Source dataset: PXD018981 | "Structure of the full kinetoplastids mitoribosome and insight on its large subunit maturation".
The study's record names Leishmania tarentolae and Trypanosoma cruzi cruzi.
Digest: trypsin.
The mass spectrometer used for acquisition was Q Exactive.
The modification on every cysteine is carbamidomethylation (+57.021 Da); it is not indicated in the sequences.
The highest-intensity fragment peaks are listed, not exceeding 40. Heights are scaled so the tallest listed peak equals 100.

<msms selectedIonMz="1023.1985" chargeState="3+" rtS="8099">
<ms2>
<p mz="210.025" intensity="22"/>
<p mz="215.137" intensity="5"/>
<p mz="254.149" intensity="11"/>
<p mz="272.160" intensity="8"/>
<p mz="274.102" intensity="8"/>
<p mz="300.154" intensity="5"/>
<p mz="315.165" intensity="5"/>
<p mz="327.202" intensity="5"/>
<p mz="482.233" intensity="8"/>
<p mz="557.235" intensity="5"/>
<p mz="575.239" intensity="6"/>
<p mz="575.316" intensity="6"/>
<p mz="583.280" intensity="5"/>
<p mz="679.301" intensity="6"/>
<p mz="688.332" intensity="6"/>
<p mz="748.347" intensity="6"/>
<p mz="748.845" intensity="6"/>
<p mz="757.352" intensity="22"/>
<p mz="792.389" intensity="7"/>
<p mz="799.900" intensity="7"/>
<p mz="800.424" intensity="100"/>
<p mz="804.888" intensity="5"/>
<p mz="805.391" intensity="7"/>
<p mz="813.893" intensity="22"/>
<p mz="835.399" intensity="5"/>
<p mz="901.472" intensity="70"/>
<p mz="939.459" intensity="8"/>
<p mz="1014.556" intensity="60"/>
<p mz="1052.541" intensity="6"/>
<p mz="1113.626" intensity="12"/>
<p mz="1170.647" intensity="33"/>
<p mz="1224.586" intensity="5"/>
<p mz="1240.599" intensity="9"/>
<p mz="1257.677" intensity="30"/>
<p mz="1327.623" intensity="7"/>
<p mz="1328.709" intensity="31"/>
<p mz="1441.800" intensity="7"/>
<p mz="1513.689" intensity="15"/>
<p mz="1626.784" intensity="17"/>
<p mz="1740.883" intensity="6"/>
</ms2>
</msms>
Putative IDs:
1. ISAMGDLFNKYSGELIASGVITPQQQTAK	firm
Mods: none
Molecular formula: C135H219N35O44S
Monoisotopic mass: 3066.5696 Da
Precursor error: +1.3 ppm
Share of listed intensity explained: 87%
Bonds covered: 15 of 28
Measured neutral mass: 3066.574 Da
What each peak is:
215.137	internal IT
254.149	b3-H2O
272.160	b3
274.102	internal SGE
300.154	internal GEL
315.165	internal ASGV
482.233	internal PQQQ
557.235	b6-H2O
575.316	y5
583.280	internal PQQQT
688.332	b7
748.347	b14-H2O(2+)
748.845	b14-NH3(2+)
757.352	b14(2+)
800.424	y7
804.888	b15-H2O(2+)
805.391	b15-H2O(2+) isotope
813.893	b15(2+)
835.399	b8
901.472	y8
1014.556	y9
1113.626	y10
1170.647	y11
1240.599	b11
1257.677	y12
1327.623	b12
1328.709	y13
1441.800	y14
1513.689	b14
1626.784	b15